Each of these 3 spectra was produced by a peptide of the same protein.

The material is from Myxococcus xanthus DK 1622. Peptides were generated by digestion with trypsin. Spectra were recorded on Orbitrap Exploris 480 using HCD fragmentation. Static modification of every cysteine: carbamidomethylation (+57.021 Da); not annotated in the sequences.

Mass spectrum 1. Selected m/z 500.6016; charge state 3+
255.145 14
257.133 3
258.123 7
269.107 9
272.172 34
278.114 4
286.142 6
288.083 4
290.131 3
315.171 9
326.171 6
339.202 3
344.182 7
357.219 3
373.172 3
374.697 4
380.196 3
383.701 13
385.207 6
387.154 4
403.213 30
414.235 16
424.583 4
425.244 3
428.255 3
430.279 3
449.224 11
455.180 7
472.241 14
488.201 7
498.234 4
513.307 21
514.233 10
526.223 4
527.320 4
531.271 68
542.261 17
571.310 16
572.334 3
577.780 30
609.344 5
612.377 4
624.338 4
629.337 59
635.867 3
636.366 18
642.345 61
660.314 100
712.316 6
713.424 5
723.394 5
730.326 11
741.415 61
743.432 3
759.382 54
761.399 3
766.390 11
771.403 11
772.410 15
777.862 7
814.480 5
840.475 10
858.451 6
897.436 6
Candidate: DLKDVAVVEQMPR, confident
Matched peaks: 660.314 -> y5, 531.271 -> y4, 741.415 -> b7, 642.345 -> b6, 759.382 -> y6, 272.172 -> y2, 403.213 -> y3, 571.310 -> b5, 414.235 -> int. KDVA, 472.241 -> b4, 255.145 -> y2-NH3, 840.475 -> b8, 858.451 -> y7, 286.142 -> int. DVA, 385.207 -> int. DVAV, 713.424 -> a7, 624.338 -> b6-H2O, 380.196 -> y6 2+, 339.202 -> b3-H2O
Likely also present: IETVGDDIAWMHPGKDGR/4 at m/z 500.00, with 344.182 -> b3, 629.337 -> y6, 730.326 -> b7, 897.436 -> y8

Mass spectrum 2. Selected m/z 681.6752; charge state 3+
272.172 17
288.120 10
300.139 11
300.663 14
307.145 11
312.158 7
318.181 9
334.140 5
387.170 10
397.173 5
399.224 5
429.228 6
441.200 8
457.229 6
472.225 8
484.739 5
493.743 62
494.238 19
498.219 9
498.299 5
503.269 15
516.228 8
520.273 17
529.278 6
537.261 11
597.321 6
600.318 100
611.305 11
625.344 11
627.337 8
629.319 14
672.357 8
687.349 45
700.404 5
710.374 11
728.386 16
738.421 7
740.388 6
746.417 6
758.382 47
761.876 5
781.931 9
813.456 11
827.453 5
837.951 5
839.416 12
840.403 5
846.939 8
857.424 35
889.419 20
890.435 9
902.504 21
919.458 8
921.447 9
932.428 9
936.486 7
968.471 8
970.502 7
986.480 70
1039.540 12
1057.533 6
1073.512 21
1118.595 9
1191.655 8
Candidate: TEGLDLVEISPMASPPVCK, confident
Matched peaks: 600.318 -> y5, 986.480 -> y9, 493.743 -> y9 2+, 758.382 -> y7, 687.349 -> y6, 857.424 -> b8, 1073.512 -> y10, 889.419 -> y8, 728.386 -> b7, 503.269 -> y4, 300.663 -> y5 2+, 629.319 -> b6, 1039.540 -> b10-H2O, 839.416 -> b8-H2O, 710.374 -> b7-H2O, 300.139 -> int. PMA, 307.145 -> y2, 537.261 -> y10 2+, 611.305 -> b6-H2O, 288.120 -> b3, 387.170 -> int. SPMA, 498.219 -> b5-H2O, 516.228 -> b5, 968.471 -> y9-H2O, 970.502 -> b9, 740.388 -> y7-H2O, 1057.533 -> b10, 457.229 -> int. DLVE, 399.224 -> int. GLDL, 484.739 -> y9-H2O 2+

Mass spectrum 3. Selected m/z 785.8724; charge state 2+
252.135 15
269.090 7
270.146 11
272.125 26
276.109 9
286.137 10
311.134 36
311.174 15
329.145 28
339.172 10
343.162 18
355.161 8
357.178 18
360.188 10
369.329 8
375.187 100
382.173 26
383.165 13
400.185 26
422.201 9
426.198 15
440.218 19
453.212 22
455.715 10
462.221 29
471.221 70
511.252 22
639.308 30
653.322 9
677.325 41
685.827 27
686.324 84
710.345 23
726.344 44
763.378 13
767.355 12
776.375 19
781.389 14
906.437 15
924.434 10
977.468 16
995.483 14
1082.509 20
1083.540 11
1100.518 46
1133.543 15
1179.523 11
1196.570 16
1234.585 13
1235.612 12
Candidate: EAQAAPAAAEAQSPTAS, confident
Matched peaks: 375.187 -> y4, 471.221 -> b5, 1100.518 -> y12, 311.134 -> b3-H2O, 639.308 -> b7, 462.221 -> y5, 329.145 -> b3, 382.173 -> b4-H2O, 272.125 -> int. AAE, 400.185 -> b4, 710.345 -> b8, 453.212 -> b5-H2O, 511.252 -> int. PAAAEA, 1082.509 -> y12-H2O, 357.178 -> y4-H2O, 343.162 -> int. AAAE, 1196.570 -> b13, 252.135 -> int. PTA-H2O, 311.174 -> int. AAPA, 781.389 -> b9, 763.378 -> b9-H2O, 1179.523 -> b13-NH3, 270.146 -> int. PTA

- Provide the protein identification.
  Translation initiation factor IF-3 (infC, Q1DES4).

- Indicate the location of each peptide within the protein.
  TEGLDLVEISPMASPPVCK (50-68), DLKDVAVVEQMPR (153-165), EAQAAPAAAEAQSPTAS (231-247).

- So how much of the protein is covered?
  Residues covered: 49; residues in the protein: 247; coverage: 20%.